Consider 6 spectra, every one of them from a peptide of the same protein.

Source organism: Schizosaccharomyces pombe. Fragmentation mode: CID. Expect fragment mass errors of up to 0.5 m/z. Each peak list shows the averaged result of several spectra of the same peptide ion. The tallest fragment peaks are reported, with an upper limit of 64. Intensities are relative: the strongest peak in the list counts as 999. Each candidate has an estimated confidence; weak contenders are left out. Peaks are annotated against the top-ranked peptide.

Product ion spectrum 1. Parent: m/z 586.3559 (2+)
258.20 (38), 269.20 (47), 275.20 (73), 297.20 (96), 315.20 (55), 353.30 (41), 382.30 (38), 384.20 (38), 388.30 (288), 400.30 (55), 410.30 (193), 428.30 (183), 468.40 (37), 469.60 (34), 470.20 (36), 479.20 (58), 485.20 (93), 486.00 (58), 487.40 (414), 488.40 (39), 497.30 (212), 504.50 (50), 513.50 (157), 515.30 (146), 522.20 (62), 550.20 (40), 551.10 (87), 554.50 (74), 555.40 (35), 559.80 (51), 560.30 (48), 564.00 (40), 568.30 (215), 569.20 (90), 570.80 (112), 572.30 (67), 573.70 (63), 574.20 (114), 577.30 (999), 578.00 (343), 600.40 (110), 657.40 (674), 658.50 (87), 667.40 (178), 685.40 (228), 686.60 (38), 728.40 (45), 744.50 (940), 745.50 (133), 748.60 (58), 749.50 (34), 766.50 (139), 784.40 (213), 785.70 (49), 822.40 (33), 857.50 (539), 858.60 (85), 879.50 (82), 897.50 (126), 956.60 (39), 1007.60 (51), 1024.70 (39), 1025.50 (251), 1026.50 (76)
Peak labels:
y2	275.20
y3	388.30
y4	487.40
y5	600.40
y6	657.40
y7	744.50
y8	857.50
y9	956.60
y11²⁺	551.10
b4	315.20
b5	428.30
b6	515.30
b7	572.30
b8	685.40
b9	784.40
b10	897.50
y2-NH3	258.20
b4-H2O	297.20
b5-H2O	410.30
b6-H2O	497.30
b8-H2O	667.40
b9-H2O	766.50
b10-H2O	879.50
b11-H2O	1007.60
a5	400.30
parent-H2O²⁺	577.30
y4 iso1	488.40
y6 iso1	658.50
b8 iso1	686.60
y7 iso1	745.50
y8 iso1	858.60
Peptide call: AGSVLSGIVLQK
Confidence: confident, 99%
Not ruled out: -

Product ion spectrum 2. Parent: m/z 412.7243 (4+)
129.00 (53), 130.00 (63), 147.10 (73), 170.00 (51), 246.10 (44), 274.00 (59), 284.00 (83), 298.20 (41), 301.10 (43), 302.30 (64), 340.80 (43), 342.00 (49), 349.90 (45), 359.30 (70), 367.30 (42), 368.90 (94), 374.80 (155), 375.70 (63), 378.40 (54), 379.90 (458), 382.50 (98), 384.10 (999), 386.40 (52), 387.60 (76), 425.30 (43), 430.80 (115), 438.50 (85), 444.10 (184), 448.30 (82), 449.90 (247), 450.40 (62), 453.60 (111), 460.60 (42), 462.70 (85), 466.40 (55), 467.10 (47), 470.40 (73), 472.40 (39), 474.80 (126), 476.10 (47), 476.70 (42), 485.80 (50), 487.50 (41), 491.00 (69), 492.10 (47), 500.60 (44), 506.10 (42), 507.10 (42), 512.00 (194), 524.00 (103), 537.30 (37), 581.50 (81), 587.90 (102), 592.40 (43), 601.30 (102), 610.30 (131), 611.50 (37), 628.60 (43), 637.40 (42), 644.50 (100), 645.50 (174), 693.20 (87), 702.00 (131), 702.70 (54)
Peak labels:
y1	147.10
y2	246.10
y3	359.30
y5	601.30
y9³⁺	374.80
y10²⁺	610.30
y11³⁺	449.90
y12³⁺	512.00
b7²⁺	474.80
b9²⁺	581.50
b10²⁺	645.50
b10³⁺	430.80
b11²⁺	702.00
Peptide call: DWKPHFHVNQLVK
Confidence: confident, 99%
Not ruled out: -

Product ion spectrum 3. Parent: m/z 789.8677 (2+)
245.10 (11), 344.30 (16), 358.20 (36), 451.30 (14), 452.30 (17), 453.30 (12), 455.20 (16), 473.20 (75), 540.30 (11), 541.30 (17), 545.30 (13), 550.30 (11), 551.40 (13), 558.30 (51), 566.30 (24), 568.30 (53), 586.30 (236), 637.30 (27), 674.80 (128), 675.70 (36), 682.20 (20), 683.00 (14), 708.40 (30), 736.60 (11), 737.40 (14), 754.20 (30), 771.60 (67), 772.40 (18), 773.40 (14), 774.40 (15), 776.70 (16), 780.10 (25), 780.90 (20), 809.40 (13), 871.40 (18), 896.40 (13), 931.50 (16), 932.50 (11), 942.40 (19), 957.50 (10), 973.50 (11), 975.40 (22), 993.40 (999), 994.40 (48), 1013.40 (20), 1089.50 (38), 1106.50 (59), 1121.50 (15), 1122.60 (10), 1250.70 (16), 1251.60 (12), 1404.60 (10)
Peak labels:
y4	566.30
y5	637.30
y6	708.40
y9	993.40
y10	1106.50
b4	473.20
b5	586.30
b8	871.40
b9	942.40
b10	1013.40
b13	1404.60
y9-H2O	975.40
y10-NH3	1089.50
b5-H2O	568.30
a5	558.30
y9 iso1	994.40
Peptide call: DLDEIPSTAADFER
Confidence: confident, 99%
Not ruled out: -

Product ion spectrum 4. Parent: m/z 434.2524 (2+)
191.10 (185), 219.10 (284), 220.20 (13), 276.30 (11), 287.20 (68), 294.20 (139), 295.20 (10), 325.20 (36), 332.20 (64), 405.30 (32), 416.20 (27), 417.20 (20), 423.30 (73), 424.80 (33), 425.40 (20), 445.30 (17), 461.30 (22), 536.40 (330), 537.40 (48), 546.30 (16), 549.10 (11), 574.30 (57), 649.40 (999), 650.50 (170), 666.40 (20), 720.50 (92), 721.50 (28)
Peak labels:
y2	294.20
y3	423.30
y4	536.40
y5	649.40
y5²⁺	325.20
y6	720.50
b2	219.10
b3	332.20
b4	445.30
b5	574.30
y3-H2O	405.30
a2	191.10
parent-H2O²⁺	425.40
y4 iso1	537.40
y5 iso1	650.50
Peptide call: FAILEFK
Confidence: confident, 99%
Not ruled out: -

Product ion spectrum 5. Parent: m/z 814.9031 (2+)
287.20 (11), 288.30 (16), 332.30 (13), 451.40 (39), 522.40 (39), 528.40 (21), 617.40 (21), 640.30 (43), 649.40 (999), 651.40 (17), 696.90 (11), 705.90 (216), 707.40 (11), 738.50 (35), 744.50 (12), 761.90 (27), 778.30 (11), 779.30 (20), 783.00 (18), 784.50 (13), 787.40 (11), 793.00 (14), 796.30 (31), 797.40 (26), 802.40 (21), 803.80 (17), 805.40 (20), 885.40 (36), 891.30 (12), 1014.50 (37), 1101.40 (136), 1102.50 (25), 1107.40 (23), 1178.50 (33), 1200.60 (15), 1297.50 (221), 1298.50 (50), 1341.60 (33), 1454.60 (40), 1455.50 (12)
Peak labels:
y3	451.40
y4	522.40
y5	651.40
y6	738.50
y7	885.40
y8	1014.50
y9	1101.40
y11	1297.50
y11²⁺	649.40
y12²⁺	705.90
y13²⁺	779.30
b5	528.40
b10	1107.40
b11	1178.50
b12	1341.60
b13	1454.60
y11-H2O²⁺	640.30
y9 iso1	1102.50
y11 iso1	1298.50
b13 iso1	1455.50
Peptide call: AFLPVSEM[Oxidation]SEAYIR
Confidence: confident, 99%
Not ruled out: -

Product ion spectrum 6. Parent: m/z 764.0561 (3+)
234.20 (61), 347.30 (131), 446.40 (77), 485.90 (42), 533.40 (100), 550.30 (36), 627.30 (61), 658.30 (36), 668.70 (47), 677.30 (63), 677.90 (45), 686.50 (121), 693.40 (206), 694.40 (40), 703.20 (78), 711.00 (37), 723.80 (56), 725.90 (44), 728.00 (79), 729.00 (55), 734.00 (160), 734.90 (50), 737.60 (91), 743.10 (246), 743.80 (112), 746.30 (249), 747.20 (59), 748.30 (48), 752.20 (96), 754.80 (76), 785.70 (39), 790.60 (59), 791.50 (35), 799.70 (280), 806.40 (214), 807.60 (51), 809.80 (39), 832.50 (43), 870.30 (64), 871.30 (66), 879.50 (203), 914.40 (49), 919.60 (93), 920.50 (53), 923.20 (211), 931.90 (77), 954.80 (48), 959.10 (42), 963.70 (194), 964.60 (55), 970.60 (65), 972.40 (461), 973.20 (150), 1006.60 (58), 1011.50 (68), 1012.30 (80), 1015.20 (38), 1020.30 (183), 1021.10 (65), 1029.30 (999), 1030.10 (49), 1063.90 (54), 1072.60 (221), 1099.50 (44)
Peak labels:
y2	234.20
y3	347.30
y4	446.40
y5	533.40
y6	693.40
y7	806.40
y8	919.60
y9	1006.60
y15²⁺	832.50
b5	627.30
b8	970.60
b8²⁺	485.90
b9	1099.50
b9²⁺	550.30
b12²⁺	686.50
b13²⁺	743.10
b14²⁺	799.70
b15²⁺	879.50
b16²⁺	923.20
b17²⁺	972.40
b18²⁺	1029.30
b19²⁺	1072.60
b13-H2O²⁺	734.00
y17²⁺ or b17-H2O²⁺	963.70
b18-H2O²⁺ or y18²⁺	1020.30
y6 iso1	694.40
y7 iso1	807.60
y8 iso1	920.50
Peptide call: HINDFPFVEGQSLLC[Carbamidomethyl]SVISK
Confidence: confident, 99%
Not ruled out: -

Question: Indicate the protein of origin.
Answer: rRNA biogenesis protein rrp5 (rrp5, O74835).